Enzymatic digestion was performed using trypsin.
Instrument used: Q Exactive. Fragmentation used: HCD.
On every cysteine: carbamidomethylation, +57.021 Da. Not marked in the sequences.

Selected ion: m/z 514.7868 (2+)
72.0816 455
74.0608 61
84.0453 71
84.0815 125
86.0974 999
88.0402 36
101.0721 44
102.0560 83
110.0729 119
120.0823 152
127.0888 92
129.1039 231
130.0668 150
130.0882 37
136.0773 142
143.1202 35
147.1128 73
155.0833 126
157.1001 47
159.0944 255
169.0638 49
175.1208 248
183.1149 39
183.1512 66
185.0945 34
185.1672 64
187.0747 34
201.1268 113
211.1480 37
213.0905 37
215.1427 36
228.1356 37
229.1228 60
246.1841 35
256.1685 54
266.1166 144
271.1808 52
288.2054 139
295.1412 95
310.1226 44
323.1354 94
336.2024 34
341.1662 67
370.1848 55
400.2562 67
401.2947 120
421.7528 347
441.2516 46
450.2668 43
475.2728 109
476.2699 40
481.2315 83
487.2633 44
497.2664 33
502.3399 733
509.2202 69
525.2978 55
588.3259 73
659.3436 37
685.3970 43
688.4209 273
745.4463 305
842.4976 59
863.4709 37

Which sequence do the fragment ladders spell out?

The precursor has m/z 514.7868 and charge 2+, which gives a neutral mass of 1027.559 Da.

y series from the C-terminal end, starting value H2O + H+ (19.018):
y1 175.1208: +156.1030 = R
y2 288.2054: +113.0846 = L/I
y3 401.2947: +113.0893 = L/I
y4 502.3399: +101.0452 = T
y5 688.4209: +186.0810 = W
y6 745.4463: +57.0254 = G
y7 842.4976: +97.0513 = P
Beyond the last y ion, up to the whole peptide (MH+): 186.07 = possibly W, or A + D, or E + G (order not shown)

Sequence with mass gaps: [gap 186.07]PGWTLLR. Any L could be I.

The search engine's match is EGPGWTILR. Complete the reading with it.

- EG: calculated 186.064, observed 186.07
Its calculated mass is 1027.545 Da, and the precursor gives 1027.559.

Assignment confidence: 0.99
Matched peaks: 74.0608 (Imm-T), 84.0453 (Imm-E-H2O), 86.0974 (Imm-L/I), 102.0560 (a1), 127.0888 (int(GP-CO)), 155.0833 (int(GP)), 159.0944 (Imm-W), 169.0638 (b2-H2O), 175.1208 (y1), 187.0747 (b2), 215.1427 (int(TI)), 266.1166 (b3-H2O), 271.1808 (y2-NH3), 288.2054 (y2), 323.1354 (b4-H2O), 336.2024 (y5-NH3^2+), 341.1662 (int(PGW)), 401.2947 (y3), 421.7528 (y7^2+), 441.2516 (y8-H2O^2+), 450.2668 (y8^2+), 502.3399 (y4), 509.2202 (b5-H2O), 688.4209 (y5), 745.4463 (y6), 842.4976 (y7)